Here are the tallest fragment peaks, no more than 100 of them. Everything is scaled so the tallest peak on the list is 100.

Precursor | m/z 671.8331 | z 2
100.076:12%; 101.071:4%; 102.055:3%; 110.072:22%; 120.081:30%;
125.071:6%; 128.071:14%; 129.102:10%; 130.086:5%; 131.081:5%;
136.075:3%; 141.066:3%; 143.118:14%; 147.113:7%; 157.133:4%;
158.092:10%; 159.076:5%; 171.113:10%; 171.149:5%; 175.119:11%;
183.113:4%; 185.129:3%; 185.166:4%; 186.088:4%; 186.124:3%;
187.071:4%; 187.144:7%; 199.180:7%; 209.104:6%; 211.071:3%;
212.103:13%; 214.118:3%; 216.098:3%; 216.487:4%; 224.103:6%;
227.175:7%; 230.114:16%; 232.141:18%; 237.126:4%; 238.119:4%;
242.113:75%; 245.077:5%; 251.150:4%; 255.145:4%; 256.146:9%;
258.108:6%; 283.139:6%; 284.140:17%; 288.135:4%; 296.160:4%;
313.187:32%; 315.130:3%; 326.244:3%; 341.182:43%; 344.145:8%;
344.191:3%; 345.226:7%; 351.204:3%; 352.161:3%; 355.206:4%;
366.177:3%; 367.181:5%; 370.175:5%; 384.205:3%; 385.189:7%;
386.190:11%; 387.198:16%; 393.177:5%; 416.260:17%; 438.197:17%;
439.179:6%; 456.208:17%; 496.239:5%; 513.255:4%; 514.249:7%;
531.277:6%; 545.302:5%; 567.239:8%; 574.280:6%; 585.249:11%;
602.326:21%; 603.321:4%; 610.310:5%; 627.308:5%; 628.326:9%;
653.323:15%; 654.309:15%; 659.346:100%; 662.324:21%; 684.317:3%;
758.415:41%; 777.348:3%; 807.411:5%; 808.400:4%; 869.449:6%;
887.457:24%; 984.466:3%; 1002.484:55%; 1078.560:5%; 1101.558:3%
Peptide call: [Formyl]-VNVDEVGGEALGR (prob. 0.90)
Modifications: formylation on the N-terminus | Chemical formula: C55H91N17O22 | Precursor mass error: -0.6 ppm | Share of listed intensity explained: 60% | From protein: Hemoglobin subunit beta (HBB, P68871) | Organism: Homo sapiens | Order not fixed by the main ion series: none
What each peak is: a1 100.076, imm. E 102.055, b1 128.071, LG-CO internal 143.118, AL-CO internal 157.133, y1-NH3 158.092, GE-CO internal 159.076, LG internal 171.113, y1 175.119, AL internal 185.129, GE internal 187.071, a2 214.118, b2-H2O 224.103, y2 232.141, b2 242.113, DE internal 245.077, GEA internal 258.108, a3 313.187, GGEA internal 315.130, b3 341.182, VDE internal 344.145, y3 345.226, y4 416.260, b4-H2O 438.197, b4-NH3 439.179, b4 456.208, y5 545.302, b5-H2O 567.239, b5 585.249, y6 602.326, y7 659.346, b6 684.317, y8 758.415, y9-H2O 869.449, y9 887.457, y10-H2O 984.466, y10 1002.484, y11 1101.558

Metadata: The sample was obtained from Homo sapiens. Sample conditions: material: wound fluid; clinical group: fingertip amputation wound; treatment: silicone finger cap. The peptides result from digestion with trypsin. The instrument used was Q Exactive HF.